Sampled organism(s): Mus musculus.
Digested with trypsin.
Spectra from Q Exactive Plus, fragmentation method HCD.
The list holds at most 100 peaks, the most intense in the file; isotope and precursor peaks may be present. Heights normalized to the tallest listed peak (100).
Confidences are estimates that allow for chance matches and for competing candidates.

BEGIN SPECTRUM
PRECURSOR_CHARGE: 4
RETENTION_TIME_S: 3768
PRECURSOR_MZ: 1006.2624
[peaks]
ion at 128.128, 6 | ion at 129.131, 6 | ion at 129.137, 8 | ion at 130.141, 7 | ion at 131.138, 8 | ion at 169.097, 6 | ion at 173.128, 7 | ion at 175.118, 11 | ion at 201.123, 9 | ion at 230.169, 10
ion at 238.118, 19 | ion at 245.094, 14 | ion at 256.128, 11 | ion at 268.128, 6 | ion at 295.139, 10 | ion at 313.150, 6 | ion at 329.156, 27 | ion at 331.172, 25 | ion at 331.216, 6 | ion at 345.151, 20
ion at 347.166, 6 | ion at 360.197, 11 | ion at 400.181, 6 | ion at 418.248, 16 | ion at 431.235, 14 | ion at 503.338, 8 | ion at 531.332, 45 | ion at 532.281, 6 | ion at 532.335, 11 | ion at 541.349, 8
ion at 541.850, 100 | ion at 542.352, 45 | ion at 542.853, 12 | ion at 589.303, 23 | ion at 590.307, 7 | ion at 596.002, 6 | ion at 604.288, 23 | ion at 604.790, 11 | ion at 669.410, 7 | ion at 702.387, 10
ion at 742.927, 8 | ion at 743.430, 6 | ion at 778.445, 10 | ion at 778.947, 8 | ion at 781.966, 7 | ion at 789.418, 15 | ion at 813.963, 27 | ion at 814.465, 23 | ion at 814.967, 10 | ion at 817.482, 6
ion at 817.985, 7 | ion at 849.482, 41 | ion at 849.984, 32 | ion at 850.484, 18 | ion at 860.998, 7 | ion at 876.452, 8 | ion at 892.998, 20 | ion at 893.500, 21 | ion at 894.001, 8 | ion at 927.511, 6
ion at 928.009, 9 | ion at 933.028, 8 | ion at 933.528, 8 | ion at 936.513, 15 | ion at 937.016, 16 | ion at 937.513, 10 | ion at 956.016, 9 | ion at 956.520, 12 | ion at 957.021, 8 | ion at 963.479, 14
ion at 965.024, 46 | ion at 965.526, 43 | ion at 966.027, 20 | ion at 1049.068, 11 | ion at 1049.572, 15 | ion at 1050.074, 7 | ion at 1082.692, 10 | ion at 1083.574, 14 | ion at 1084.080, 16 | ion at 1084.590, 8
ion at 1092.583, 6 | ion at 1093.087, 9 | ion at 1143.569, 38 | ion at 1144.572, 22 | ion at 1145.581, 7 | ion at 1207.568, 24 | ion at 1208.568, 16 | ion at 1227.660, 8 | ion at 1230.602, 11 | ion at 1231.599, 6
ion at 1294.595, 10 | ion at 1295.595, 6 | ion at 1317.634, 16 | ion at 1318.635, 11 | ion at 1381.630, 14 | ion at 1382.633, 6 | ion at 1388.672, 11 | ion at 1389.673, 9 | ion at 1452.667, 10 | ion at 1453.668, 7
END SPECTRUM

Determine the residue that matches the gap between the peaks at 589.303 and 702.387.
The residue mass of leucine or isoleucine (L/I) is 113.084, which matches the gap of 113.084.

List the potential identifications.
1) (tmt)-TSLPPK(tmt)PGTM(ox)AAASSGPASLSSVASSPM(ox)SSSLGTAGQR (0.99)

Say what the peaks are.
tag reporter at 128.128, tag reporter at 129.131, tag reporter at 129.137, tag reporter at 130.141, tag reporter at 131.138, internal PA at 169.097, internal SL-CO at 173.128, y1 at 175.118, internal SL at 201.123, intact tag at 230.169, internal PGT-H2O at 238.118, internal PM(ox) at 245.094, internal PGT at 256.128, internal SGPA at 313.150, b1 at 331.216, y3 at 360.197, b2 at 418.248, y4 at 431.235, a3 at 503.338, b3 at 531.332, y5 at 532.281, b3+i at 532.335, b6²⁺ at 541.850, b6²⁺+i at 542.352, b6²⁺+2i at 542.853, y6 at 589.303, y6+i at 590.307, y12²⁺ at 604.288, y12²⁺+i at 604.790, b9²⁺ at 669.410, y7 at 702.387, b10²⁺ at 742.927, b10²⁺+i at 743.430, b11²⁺ at 778.445, b11²⁺+i at 778.947, y8 at 789.418, b12²⁺ at 813.963, b12²⁺+i at 814.465, b12²⁺+2i at 814.967, b13²⁺ at 849.482, b13²⁺+i at 849.984, b13²⁺+2i at 850.484, y9 at 876.452, b14²⁺ at 892.998, b14²⁺+i at 893.500, b14²⁺+2i at 894.001, b15-H2O²⁺ at 927.511, b15-NH3²⁺ at 928.009, b15²⁺ at 936.513, b15²⁺+i at 937.016, b15²⁺+2i at 937.513, b16-H2O²⁺ at 956.016, b16-H2O²⁺+i at 956.520, b16-H2O²⁺+2i at 957.021, y10 at 963.479, b16²⁺ at 965.024, b16²⁺+i at 965.526, b16²⁺+2i at 966.027, b18²⁺ at 1049.068, b18²⁺+i at 1049.572, b18²⁺+2i at 1050.074, b6 at 1082.692, b19-H2O²⁺ at 1083.574, b19-H2O²⁺+i at 1084.080, b19-H2O²⁺+2i at 1084.590, b19²⁺ at 1092.583, b19²⁺+i at 1093.087, y12-CH4SO at 1143.569, y12-CH4SO+i at 1144.572, y12-CH4SO+2i at 1145.581, y12 at 1207.568, y12+i at 1208.568, y13-CH4SO at 1230.602, y13-CH4SO+i at 1231.599, y13 at 1294.595, y13+i at 1295.595, y14-CH4SO at 1317.634, y14-CH4SO+i at 1318.635, y14 at 1381.630, y14+i at 1382.633, y15-CH4SO at 1388.672, y15-CH4SO+i at 1389.673, y15 at 1452.667, y15+i at 1453.668

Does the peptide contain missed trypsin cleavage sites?
None were missed.

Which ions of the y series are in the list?
y1, y3, y4, y5, y6, y7, y8, y9, y10, y12, y13, y14 and y15.

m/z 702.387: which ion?
You are looking at y7 at m/z 702.387, which corresponds to the last 7 residues (LGTAGQR), charge 1+.

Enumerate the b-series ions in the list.
b1, b2, b3, b6, b9, b10, b11, b12, b13, b14, b15, b16, b18 and b19.